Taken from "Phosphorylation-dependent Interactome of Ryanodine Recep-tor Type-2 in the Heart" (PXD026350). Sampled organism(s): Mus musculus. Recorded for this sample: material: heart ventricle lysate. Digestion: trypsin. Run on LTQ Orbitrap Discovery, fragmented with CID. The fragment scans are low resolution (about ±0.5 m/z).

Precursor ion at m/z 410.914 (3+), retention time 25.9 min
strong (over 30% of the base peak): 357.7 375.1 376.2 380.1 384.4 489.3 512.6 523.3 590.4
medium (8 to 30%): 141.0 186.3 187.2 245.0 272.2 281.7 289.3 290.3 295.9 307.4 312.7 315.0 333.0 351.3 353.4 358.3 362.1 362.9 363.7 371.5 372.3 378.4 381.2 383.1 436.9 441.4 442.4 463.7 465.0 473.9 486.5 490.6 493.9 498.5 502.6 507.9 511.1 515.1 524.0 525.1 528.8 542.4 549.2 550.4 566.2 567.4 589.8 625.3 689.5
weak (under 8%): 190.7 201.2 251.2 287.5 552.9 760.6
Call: (cam)-KVEKVTISNR - 85%; alternatively K(cam)VEKVTISNR - 5%
Too few site-determining ions to place the modification firmly.
PTMs: carbamidomethylation on the N-terminus
Molecular formula: C52H95N17O17
Calculated monoisotopic mass: 1229.7092 Da
Bond coverage: 8 of 9
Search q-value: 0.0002
Protein: Heat shock protein HSP 90-beta (Hsp90ab1, P11499)
Observed mass: 1229.720 Da
Order not shown by the fragments: E3-K4
Fragment assignments (top candidate): b1 at 186.3 | y2 at 289.3 | y5(2+) at 295.9 | y3 at 376.2 | y8(2+) at 473.9 | y4 at 489.3 | y9(2+) at 523.3 | b9(2+) at 528.8 | b4 at 542.4 | y5 at 590.4 | y6 at 689.5